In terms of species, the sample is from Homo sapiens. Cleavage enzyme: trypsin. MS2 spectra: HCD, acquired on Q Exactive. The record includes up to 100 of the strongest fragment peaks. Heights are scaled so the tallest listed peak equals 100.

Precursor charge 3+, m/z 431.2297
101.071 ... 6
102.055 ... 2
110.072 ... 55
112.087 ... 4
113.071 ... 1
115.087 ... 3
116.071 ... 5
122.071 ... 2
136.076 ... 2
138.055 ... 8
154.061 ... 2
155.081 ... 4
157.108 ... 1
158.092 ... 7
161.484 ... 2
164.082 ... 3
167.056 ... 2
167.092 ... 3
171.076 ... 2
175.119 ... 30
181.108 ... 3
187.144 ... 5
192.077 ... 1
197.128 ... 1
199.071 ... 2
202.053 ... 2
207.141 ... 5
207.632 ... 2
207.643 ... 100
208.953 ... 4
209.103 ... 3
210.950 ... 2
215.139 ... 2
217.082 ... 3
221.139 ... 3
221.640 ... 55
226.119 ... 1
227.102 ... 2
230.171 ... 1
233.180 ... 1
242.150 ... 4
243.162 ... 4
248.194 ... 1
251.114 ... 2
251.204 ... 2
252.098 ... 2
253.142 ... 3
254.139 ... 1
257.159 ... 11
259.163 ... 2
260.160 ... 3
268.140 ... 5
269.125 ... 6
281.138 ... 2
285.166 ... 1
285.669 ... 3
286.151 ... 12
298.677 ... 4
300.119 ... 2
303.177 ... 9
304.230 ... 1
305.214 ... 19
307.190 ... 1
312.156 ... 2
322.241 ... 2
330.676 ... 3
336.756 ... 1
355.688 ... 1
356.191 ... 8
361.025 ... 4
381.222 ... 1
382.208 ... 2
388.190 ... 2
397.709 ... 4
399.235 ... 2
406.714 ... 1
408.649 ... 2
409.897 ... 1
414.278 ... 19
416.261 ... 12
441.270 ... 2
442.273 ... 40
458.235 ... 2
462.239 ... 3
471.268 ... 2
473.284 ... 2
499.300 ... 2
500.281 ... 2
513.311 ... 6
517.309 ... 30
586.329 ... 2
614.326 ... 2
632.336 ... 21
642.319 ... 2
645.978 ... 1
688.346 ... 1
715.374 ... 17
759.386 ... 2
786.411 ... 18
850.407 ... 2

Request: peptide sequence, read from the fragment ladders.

Precursor m/z 431.2297 at 3+ works out to 1290.667 Da neutral mass.

Reading from the C-terminal end, the y series starts at water plus a proton (19.018):
y1 175.119: +156.101 = R
y2 303.177: +128.058 = Q
y3 416.261: +113.084 = L/I
y4 517.309: +101.048 = T
y5 632.336: +115.027 = D
y7 850.407: +218.071 = a gap that may be A + M(+15.99), or M + S (this step gives no order)
What is left from the last y ion to MH+: 441.27 = H with the terminal +304.21

From the N-terminus, the b series, with one proton (1.007) as its origin:
b1 442.273: +441.266 = H with the terminal +304.21
b2 513.311: +71.038 = A

From b 513.311, y 632.336 and the neutral mass: 147.03 = M(+15.99)

The matched peptide reads [TMTpro]-HAM[Oxidation]DTLQR and has a calculated mass of 1290.668 Da. Note that the steps do not separate L from I.

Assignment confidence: 99%
Assigned peaks: 101.07 imm(Q), 110.07 imm(H), 112.09 imm(R-17), 157.11 y1-18, 158.09 y1-17, 175.12 y1, 187.14 int TL-28, 197.13 int TL-18, 199.07 int DT-18, 215.14 int TL, 217.08 int DT, 221.64 b1^2, 242.15 int LQ, 257.16 b2^2, 285.17 y2-18, 286.15 y2-17, 303.18 y2, 305.21 cleaved tag, 330.68 b3^2, 388.19 b4^2, 399.24 y3-17, 409.90 prec-64^3, 414.28 a1, 416.26 y3, 442.27 b1, 499.30 y4-18, 500.28 y4-17, 513.31 b2, 517.31 y4, 614.33 y5-18, 632.34 y5, 715.37 y6-64, 786.41 y7-64, 850.41 y7